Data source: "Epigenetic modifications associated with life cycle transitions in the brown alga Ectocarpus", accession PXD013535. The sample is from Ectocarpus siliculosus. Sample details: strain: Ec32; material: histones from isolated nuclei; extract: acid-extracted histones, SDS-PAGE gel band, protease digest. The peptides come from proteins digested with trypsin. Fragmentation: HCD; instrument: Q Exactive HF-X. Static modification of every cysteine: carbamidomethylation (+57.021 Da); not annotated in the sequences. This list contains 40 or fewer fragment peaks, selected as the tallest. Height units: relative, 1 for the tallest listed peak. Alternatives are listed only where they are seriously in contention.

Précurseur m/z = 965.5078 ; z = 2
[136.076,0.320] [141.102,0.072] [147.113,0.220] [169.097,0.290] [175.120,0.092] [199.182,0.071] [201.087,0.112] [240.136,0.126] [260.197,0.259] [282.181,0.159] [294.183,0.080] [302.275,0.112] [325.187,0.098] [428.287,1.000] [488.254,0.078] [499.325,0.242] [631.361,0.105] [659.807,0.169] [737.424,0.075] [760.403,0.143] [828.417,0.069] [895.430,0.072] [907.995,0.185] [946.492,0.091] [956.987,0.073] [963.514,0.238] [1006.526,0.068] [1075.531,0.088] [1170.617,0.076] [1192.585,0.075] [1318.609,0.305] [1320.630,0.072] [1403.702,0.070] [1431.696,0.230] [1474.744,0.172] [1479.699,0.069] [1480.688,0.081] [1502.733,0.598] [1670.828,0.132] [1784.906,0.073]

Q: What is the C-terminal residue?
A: Lysine, written K.

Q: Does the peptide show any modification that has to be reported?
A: No, nothing to report.

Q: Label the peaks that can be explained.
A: 428.287 [y4+]; 1502.733 [b12+]; 1318.609 [b10+]; 169.097 [internal-AP]; 260.197 [y2+]; 499.325 [y5+]; 1431.696 [b11+]; 147.113 [y1+]; 907.995 [y15++]; 1474.744 [a12+]; 659.807 [b10++]; 282.181 [internal-IAP]; 760.403 [b6+]; 1670.828 [b14+]; 240.136 [internal-APA]; 631.361 [b5+]; 946.492 [b7+]; 1075.531 [b8+]; 1170.617 [y10+]; 956.987 [precursor-NH3++]; 141.102 [internal-AP-CO]; 1403.702 [a11+]

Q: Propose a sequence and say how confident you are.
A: DRFLVEWENEIAPAIK
Probability: 99%
Other candidates: none found
Another precursor seems to contribute: ILTANEGEPLNYVSAENDPEGSVSIFK, charge 3, m/z 965.14; its peaks: 294.183 [y2+]; 737.424 [y7+]; 828.417 [b8+]; 963.514 [y9+]; 1192.585 [y11+]; 1479.699 [y14+]